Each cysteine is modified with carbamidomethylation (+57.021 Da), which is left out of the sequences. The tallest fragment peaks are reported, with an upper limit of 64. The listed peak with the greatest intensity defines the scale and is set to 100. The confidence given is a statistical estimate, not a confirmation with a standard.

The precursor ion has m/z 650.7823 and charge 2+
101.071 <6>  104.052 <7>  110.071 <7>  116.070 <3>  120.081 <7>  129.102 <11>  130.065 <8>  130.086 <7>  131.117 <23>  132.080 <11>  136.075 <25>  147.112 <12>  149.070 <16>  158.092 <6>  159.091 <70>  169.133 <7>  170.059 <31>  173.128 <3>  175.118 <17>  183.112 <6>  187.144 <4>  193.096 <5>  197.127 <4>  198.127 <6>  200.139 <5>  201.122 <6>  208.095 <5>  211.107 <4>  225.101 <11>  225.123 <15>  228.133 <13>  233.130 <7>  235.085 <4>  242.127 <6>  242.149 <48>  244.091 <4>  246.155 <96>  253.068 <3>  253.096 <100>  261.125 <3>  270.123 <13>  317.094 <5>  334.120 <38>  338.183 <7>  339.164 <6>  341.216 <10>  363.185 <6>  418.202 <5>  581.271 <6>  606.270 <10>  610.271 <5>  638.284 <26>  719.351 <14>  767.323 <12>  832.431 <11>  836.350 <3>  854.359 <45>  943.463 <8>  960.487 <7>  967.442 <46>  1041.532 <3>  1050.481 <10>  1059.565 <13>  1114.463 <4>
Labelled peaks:
ion	m/z
y1	175.118
y2	246.155
y4	418.202
y5	581.271
y6	638.284
y7	767.323
y8	854.359
y9	967.442
b2	334.120
y1-NH3	158.092
y8-H2O	836.350
y10-CH4SO	1050.481
b2-CH4SO	270.123
int. IS-CO	173.128
int. IS-H2O	183.112
int. IS	201.122
int. M(ox)I-CO	233.130
int. GDA	244.091
int. M(ox)I	261.125
immonium M	104.052
immonium Y	136.075
immonium W	159.091
Call: WM(ox)ISEGYGDAR
P(correct): 99%
Modifications: oxidation on M2 | Molecular formula: C56H81N15O19S | Precursor mass error: -4.1 ppm | Bond coverage: 8 of 10

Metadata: The digestion used trypsin. Instrument and fragmentation method: Q Exactive, HCD.